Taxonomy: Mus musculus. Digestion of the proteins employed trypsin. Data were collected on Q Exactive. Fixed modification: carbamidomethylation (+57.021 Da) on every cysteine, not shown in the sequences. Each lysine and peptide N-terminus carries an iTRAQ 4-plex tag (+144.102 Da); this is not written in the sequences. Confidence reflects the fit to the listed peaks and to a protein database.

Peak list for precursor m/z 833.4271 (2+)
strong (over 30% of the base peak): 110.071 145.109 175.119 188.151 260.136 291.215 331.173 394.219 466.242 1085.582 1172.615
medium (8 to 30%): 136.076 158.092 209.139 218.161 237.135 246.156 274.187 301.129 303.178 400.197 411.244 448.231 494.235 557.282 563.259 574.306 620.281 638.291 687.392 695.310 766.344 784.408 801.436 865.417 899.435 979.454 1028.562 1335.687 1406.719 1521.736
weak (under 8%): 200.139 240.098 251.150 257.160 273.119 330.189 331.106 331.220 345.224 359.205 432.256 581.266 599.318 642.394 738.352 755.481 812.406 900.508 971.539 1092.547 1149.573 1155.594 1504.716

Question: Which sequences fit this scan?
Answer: DAYSGGAVNLYHVR (confidence 99%)

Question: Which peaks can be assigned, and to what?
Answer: imm H 110.071, imm Y 136.076, intact tag 145.109, y1-NH3 158.092, y1 175.119, internal-HV-CO 209.139, internal-HV 237.135, y2-NH3 257.160, b1 260.136, internal-SGGA 273.119, y2 274.187, internal-YH 301.129, a2 303.178, b2 331.173, y3-NH3 394.219, internal-YHV 400.197, y3 411.244, a3 466.242, b3 494.235, y4-NH3 557.282, b4-H2O 563.259, y4 574.306, b4 581.266, b5-H2O 620.281, b5 638.291, y5 687.392, b6 695.310, a7 738.352, b7 766.344, y6-NH3 784.408, y6 801.436, b8 865.417, y7 900.508, y8 971.539, b9 979.454, y9 1028.562, y10 1085.582, b10 1092.547, y11-NH3 1155.594, y11 1172.615, y12 1335.687, y13 1406.719

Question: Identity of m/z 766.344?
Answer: The ion b7 gives the peak at m/z 766.344; it corresponds to the first 7 residues (DAYSGGA), charge 1+.

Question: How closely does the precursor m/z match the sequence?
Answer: Expected m/z 833.4269; deviation +0.2 ppm.

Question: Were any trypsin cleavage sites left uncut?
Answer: Missed sites: 0.